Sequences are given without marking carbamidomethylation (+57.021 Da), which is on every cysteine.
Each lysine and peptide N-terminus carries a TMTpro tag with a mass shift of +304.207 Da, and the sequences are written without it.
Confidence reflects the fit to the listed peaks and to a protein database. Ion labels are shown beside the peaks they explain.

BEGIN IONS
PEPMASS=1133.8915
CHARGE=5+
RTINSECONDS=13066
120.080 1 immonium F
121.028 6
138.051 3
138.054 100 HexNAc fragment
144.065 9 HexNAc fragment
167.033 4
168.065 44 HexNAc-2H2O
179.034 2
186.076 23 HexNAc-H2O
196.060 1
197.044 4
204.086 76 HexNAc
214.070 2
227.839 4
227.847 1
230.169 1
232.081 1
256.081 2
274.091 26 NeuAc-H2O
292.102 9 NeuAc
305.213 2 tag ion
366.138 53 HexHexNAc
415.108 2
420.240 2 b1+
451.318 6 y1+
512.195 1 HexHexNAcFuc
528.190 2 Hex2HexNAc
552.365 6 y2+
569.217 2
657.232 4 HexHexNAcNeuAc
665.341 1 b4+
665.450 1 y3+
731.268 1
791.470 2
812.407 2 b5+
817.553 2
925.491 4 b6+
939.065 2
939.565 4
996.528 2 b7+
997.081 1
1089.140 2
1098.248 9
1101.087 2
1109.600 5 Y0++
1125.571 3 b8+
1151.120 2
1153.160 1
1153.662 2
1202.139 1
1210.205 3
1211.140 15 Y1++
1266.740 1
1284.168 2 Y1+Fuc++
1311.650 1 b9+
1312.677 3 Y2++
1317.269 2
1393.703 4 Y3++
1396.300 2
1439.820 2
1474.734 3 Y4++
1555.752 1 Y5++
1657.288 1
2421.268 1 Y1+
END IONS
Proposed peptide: DASSFLAEWQNITK, glycosylated (about 3447 Da of glycan, composition uncertain), probability 0.90
Observed mass: 5664.421 Da

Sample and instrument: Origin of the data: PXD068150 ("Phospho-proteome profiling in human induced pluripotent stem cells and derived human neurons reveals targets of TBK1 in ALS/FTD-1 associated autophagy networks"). Species: Homo sapiens. Experimental condition: method: TMTpro 18-plex, Orbitrap HCD MS2. Protease: trypsin. Fragmentation was carried out by HCD.